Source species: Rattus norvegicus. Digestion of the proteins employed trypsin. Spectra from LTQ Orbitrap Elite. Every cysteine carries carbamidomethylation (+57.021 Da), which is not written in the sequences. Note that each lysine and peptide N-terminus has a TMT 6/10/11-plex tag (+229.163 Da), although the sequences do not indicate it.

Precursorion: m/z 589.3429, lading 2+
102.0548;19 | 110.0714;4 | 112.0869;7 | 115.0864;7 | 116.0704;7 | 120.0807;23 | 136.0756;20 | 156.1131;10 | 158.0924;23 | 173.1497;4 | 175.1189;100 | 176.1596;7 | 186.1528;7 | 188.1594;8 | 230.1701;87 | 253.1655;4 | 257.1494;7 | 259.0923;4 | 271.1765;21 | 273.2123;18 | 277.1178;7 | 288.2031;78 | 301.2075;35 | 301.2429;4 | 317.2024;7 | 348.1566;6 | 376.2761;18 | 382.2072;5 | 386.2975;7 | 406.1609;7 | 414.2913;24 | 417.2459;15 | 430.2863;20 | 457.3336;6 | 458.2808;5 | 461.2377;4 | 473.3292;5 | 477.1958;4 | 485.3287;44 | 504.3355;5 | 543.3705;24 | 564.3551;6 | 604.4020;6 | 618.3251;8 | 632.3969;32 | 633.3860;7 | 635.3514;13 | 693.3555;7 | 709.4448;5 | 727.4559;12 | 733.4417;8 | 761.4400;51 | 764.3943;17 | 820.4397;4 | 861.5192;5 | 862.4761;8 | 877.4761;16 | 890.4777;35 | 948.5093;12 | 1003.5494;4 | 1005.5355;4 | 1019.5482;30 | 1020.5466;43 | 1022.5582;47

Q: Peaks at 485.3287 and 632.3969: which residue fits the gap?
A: The match is phenylalanine (F): gap 147.0682, residue mass 147.0684.

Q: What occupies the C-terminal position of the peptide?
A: Arginine, i.e. R.

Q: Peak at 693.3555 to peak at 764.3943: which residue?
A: Subtraction gives 71.0388, which matches the residue mass of alanine (A) (71.0371).

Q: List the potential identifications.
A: ALAFEELR 99%

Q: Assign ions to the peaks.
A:
175.1189: y1+
288.2031: y2+
417.2459: y3+
693.3555: y5+
764.3943: y6+
877.4761: y7+
301.2075: b1+
414.2913: b2+
485.3287: b3+
632.3969: b4+
761.4400: b5+
890.4777: b6+
158.0924: y1-NH3+
271.1765: y2-NH3+
273.2123: a1+
386.2975: a2+
457.3336: a3+
604.4020: a4+
733.4417: a5+
259.0923: internal EE
277.1178: internal FE
348.1566: internal AFE
406.1609: internal FEE
461.2377: internal LAFE
477.1958: internal AFEE
102.0548: imm E
112.0869: imm R-NH3
120.0807: imm F
230.1701: cleaved tag